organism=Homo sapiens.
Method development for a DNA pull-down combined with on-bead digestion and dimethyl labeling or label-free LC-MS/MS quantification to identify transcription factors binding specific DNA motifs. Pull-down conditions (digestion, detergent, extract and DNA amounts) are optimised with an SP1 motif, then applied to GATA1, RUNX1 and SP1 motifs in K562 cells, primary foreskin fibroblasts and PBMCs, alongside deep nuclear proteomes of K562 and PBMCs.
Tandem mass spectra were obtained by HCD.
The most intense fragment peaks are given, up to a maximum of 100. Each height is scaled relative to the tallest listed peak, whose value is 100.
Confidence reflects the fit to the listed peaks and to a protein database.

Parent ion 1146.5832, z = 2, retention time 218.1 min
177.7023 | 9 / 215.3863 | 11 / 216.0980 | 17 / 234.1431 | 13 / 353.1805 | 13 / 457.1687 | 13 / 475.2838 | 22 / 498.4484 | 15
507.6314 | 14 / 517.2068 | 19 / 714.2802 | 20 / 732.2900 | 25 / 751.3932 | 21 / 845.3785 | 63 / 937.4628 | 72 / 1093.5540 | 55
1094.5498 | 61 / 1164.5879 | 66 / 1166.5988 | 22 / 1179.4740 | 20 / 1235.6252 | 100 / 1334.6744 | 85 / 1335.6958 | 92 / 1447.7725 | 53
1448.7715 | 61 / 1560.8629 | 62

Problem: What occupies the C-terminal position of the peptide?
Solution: Residue: lysine (K).

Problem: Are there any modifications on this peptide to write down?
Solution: Yes, namely carbamidomethylation on C5.

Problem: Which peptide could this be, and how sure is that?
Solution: SQADC(cam)AVLIVAAGVGEFEAGISK, very high

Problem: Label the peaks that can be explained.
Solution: y13 (1235.63) | y14 (1334.67) | y9 (937.46) | y12 (1164.59) | b8 (845.38) | y16 (1560.86) | y22-NH3(2+) (1094.55) | y15 13C (1448.77) | y11 (1093.55) | y15 (1447.77) | b7 (732.29) | y5 (475.28) | y7 (751.39) | b7-H2O (714.28) | b2 (216.10) | y2 (234.14)

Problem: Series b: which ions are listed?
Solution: b2, b7 and b8.

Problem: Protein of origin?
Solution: Elongation factor 1-alpha 1 (EEF1A1, P68104), residues 107 to 129; the same sequence is also encoded elsewhere (other genes: 2).